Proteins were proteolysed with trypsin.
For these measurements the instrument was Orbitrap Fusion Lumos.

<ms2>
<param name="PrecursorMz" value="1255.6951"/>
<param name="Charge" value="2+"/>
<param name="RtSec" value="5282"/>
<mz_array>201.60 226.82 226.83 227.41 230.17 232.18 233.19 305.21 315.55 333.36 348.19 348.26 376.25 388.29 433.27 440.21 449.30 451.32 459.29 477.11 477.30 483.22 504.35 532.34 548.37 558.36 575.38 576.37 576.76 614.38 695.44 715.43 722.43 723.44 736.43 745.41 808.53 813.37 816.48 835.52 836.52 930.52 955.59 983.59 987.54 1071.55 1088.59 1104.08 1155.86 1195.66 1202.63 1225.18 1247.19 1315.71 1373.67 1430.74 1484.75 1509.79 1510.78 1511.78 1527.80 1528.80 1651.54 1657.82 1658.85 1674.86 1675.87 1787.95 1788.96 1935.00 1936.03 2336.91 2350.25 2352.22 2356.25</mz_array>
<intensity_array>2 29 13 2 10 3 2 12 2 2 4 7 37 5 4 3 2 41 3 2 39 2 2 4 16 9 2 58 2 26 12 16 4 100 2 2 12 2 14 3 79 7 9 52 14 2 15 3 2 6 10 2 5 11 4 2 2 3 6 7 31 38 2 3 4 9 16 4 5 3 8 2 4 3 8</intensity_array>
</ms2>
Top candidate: [+304.2071]-ATVFIFPDLNTGNTTYK[+304.2071] [0.99]
Formula: C104[13C]14H182N22[15N]4O33
Calculated monoisotopic mass: 2509.3714 Da
Matched intensity: 83%
Bond coverage: 16 of 16
Measured neutral mass: 2509.376 Da
Stretches of unproven order: none
Fragment assignments: 451.32 y1, 614.38 y2, 715.43 y3, 816.48 y4, 930.52 y5, 987.54 y6, 1088.59 y7, 1202.63 y8, 1315.71 y9, 1430.74 y10, 1527.80 y11, 1674.86 y12, 1787.95 y13, 1935.00 y14, 376.25 b1, 477.30 b2, 576.37 b3, 723.44 b4, 836.52 b5, 983.59 b6, 1195.66 b8, 1071.55 y7-17, 1509.79 y11-18, 1510.78 y11-17, 459.29 b2-18, 558.36 b3-18, 348.26 a1, 449.30 a2, 548.37 a3, 695.44 a4, 808.53 a5, 955.59 a6, 1247.19 parent-17^2+, 348.19 int(TVF), 440.21 int(PDLN), 305.21 intact tag, 1511.78 y11-17 isotope, 1528.80 y11 isotope, 1675.87 y12 isotope, 1788.96 y13 isotope